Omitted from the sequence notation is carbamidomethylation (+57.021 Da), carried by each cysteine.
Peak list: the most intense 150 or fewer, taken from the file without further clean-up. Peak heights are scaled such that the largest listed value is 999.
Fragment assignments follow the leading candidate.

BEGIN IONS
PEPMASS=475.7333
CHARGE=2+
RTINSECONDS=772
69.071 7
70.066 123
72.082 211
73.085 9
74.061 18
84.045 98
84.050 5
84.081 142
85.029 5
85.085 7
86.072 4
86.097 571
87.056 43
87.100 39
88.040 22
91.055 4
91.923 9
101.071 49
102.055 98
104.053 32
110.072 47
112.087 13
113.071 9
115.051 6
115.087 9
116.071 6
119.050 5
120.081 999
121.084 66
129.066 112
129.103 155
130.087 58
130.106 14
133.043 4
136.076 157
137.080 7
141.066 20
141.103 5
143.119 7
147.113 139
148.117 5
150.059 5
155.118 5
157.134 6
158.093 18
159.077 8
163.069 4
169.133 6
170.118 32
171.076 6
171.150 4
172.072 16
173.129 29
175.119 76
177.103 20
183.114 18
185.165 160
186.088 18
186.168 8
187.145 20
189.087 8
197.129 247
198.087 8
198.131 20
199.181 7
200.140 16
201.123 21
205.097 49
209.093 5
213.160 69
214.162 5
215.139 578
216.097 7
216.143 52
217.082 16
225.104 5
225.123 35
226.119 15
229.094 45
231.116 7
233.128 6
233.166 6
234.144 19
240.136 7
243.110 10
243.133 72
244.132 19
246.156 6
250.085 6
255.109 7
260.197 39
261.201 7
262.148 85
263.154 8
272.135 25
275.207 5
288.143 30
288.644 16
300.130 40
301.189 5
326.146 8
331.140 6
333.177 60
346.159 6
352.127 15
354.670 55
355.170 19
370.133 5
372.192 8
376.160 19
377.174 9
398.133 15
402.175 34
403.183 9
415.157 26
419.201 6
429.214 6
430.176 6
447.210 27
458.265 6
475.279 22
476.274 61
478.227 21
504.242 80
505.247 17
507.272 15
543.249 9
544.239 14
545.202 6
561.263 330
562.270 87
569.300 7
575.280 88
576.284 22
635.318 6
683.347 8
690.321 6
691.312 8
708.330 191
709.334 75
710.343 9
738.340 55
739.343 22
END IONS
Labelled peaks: y1 +K (147.11), y3 +AD (333.18), y6 +GGN (561.26), y7 +F (708.33), y7++ (354.67), b2 +EI (243.13), b5 +FGG (504.24), y1-H2O (129.10), y1-NH3 (130.09), y2-H2O (244.13), y6-H2O (543.25), y6-NH3 (544.24), y7-H2O (690.32), y7-NH3 (691.31), y7-NH3++ (346.16), b2-H2O (225.12), b3-H2O (372.19), b4-H2O (429.21), a1 (102.06), a2 (215.14), int. GG (115.05), int. NA-CO (158.09), int. GN (172.07), int. FG-CO (177.10), int. NA (186.09), int. FG (205.10), int. GGN (229.09), int. GNA (243.11), int. GGNA (300.13), int. FGGN (376.16), imm. E-H2O (84.05), imm. K-NH3 (84.08), imm. L/I (86.10), imm. N (87.06), imm. D (88.04), imm. F (120.08), imm. K-NH3 isotope (85.09), imm. L/I isotope (87.10), imm. F isotope (121.08), y1-H2O isotope (130.11), y1 isotope (148.12), a2 isotope (216.14), y7++ isotope (355.17), b5 isotope (505.25), y6 isotope (562.27), y7 isotope (709.33), y7 2nd isotope (710.34)
Peptide: EIFGGNADK
ID confidence: near certain, 99%
Close rivals: none in contention
PTMs: none
Mass error: +1.6 ppm
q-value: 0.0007
From protein: Myoferlin (Myof, Q69ZN7)
Position in protein: 383-391
Taxon: Mus musculus
Neutral mass: 949.452 Da
Order taken from the database: E1-I2, A7-D8

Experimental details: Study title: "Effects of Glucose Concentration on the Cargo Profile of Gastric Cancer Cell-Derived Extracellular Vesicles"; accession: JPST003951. Organism of origin: Mus musculus. Conditions of this sample: strain: GAN-KP gastric cancer cells; material: extracellular vesicles from conditioned medium. Proteolytic enzyme: trypsin. Instrument of acquisition: Q Exactive.